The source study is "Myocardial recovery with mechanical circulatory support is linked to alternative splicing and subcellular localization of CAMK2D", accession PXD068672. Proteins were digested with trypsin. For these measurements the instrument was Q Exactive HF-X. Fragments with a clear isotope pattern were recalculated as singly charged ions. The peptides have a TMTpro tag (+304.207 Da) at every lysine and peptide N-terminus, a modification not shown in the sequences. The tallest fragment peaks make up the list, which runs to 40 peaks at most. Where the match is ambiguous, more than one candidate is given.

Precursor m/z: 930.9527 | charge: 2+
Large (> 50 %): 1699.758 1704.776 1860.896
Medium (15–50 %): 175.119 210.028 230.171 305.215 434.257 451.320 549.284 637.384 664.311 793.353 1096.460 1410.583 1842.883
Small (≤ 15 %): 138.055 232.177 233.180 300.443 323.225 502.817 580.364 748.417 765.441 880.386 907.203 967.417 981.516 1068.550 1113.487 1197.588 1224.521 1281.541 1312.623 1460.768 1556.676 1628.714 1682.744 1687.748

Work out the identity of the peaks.
- intact tag, 305.215
- b(1), 434.257
- y(1), 451.320
- b(2), 549.284
- y(2), 580.364
- y(3), 637.384
- b(3), 664.311
- y(4)-17, 748.417
- y(4), 765.441
- b(4), 793.353
- b(5), 880.386
- b(6), 967.417
- y(6), 981.516
- y(7), 1068.550
- b(7), 1096.460
- y(8), 1197.588
- b(8), 1224.521
- b(9), 1281.541
- y(9), 1312.623
- b(10), 1410.583
- parent, 1860.896

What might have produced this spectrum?
EDDESSEQGEK
Confidence: almost certain, 99%
Other possibilities: none

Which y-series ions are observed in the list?
y1, y2, y3, y4, y6, y7, y8 and y9.

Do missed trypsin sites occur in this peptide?
It has none.

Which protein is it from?
Sarcoplasmic reticulum histidine-rich calcium-binding protein (HRC, P23327), residues 497 to 507.

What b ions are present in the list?
b1, b2, b3, b4, b5, b6, b7, b8, b9 and b10.